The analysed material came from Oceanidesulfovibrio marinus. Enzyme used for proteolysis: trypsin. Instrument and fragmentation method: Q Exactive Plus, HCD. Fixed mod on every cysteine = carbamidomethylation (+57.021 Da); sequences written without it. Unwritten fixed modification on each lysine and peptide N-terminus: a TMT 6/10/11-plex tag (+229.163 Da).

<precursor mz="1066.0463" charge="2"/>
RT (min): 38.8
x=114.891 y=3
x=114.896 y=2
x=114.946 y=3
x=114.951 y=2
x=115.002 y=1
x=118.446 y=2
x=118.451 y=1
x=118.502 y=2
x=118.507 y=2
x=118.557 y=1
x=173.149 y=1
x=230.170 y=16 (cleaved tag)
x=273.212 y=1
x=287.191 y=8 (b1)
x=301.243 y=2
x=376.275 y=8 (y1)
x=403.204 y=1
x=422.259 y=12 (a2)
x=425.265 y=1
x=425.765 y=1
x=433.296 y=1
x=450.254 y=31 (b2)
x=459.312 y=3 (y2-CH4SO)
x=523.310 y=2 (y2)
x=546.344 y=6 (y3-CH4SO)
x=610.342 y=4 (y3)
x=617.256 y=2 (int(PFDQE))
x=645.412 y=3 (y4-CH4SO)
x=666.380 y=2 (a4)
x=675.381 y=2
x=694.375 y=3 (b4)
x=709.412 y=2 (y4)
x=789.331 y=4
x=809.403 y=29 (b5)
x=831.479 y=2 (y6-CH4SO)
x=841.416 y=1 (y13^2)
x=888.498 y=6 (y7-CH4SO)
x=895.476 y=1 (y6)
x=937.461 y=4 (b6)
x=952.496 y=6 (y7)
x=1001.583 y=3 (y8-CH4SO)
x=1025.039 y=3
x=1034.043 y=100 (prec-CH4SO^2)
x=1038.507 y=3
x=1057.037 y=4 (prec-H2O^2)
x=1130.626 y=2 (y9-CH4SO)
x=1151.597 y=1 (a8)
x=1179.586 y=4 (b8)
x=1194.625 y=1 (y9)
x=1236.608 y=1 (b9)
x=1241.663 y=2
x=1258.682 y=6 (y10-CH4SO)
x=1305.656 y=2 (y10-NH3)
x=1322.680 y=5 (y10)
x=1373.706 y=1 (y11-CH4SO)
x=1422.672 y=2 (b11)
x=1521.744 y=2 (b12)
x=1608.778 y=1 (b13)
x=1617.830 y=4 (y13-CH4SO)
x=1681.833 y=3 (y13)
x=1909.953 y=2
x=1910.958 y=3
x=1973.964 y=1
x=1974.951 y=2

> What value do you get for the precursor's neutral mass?
It comes to 2130.078 Da, via (m/z − 1.00728) × 2.

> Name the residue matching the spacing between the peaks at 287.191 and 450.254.
Difference 163.063, in line with tyrosine (Y) (residue mass 163.063).

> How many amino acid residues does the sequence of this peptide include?
A total of 15 residues.

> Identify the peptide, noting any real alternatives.
GYPFDQEIGGEVSM[+15.9949]K 0.99

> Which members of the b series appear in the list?
b1, b2, b4, b5, b6, b8, b9, b11, b12 and b13.

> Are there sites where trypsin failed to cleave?
No missed cleavages.

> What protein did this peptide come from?
Uncharacterized protein (DQK91_02230, A0A6P1ZN31), residues 50 to 64.

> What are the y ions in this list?
y1, y2, y3, y4, y6, y7, y9, y10 and y13.